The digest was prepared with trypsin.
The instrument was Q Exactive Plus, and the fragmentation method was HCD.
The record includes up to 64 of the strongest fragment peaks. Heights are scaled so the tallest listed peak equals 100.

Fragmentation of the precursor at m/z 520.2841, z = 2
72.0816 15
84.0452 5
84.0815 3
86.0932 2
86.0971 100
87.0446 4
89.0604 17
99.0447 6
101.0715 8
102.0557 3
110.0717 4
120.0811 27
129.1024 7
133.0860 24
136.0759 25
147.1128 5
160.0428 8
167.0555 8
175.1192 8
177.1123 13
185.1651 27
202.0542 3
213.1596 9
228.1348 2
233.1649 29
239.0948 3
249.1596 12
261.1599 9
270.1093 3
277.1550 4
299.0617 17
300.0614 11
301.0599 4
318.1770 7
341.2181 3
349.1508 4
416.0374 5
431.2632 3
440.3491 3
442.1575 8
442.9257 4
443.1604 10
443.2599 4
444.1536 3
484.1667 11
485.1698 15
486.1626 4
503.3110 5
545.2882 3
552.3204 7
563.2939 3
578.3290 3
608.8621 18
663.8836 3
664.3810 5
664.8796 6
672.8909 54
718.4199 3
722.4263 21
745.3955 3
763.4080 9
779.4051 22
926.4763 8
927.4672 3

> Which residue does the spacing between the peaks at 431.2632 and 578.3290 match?
A difference of 147.0658 is observed; it matches phenylalanine (F), residue mass 147.0684.

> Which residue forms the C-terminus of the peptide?
K, that is, lysine.

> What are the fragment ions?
{"147.1128": "y1 +K", "318.1770": "y3 +GN", "431.2632": "y4 +I", "578.3290": "y5 +F", "926.4763": "y8 +FSN", "261.1599": "b2 +LF", "779.4051": "b7", "129.1024": "y1-H2O", "233.1649": "a2", "349.1508": "int(FSN)", "84.0815": "K-NH3 immonium", "86.0971": "L/I immonium", "120.0811": "F immonium"}

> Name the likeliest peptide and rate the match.
LFSNFIGNK - almost certain

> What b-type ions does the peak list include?
b2 and b7.